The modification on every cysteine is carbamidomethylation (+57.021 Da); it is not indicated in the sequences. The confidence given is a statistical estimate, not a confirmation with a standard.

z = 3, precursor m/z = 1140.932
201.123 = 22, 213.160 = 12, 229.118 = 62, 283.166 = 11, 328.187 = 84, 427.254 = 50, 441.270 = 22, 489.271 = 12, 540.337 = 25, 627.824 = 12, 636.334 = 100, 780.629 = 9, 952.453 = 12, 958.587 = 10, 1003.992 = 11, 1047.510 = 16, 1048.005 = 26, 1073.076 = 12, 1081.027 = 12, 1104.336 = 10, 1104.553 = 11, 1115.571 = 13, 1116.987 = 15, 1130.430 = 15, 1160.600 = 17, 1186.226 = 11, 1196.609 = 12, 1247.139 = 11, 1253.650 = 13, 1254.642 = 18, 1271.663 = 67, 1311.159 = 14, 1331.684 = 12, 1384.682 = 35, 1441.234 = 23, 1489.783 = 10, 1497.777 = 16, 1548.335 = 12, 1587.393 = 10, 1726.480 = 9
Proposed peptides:
1. DLVVLLFETALLSSGFSLEDPQTHSNRIYR - fairly confident, 90%
Monoisotopic mass: 3419.7725 Da
Backbone bonds with an ion: 10 of 29
From protein: Heat shock protein HSP 90-beta (HSP90AB1, P08238)
Species: Homo sapiens
Measured neutral mass: 3419.774 Da
Order taken from the database: D1-L2, E8-A10, S14-D20, P21-R30
Interpreted peaks:
ion	m/z
y(10)++	636.33
b(3)	328.19
y(10)	1271.66
b(2)	229.12
b(4)	427.25
y(24)++	1384.68
y(18)++ isotope	1048.01
b(5)	540.34
y(25)++	1441.23
a(2)	201.12
y(10)-NH3	1254.64
y(20)++	1160.60
y(26)++	1497.78
y(18)++	1047.51
y(23)++	1311.16
y(10)-H2O	1253.65
LV internal	213.16
y(10)-NH3++	627.82
y(17)++	1003.99

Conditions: The sample was sourced from Homo sapiens. The sample: clinical group: histologically normal; time: fetal; material: ovary; extract: basic reversed-phase peptide fractionation; method: basic reversed-phase fractionation, LTQ Orbitrap Elite; fraction: 08. Proteins were cut into peptides with trypsin. The method of fragmentation was HCD.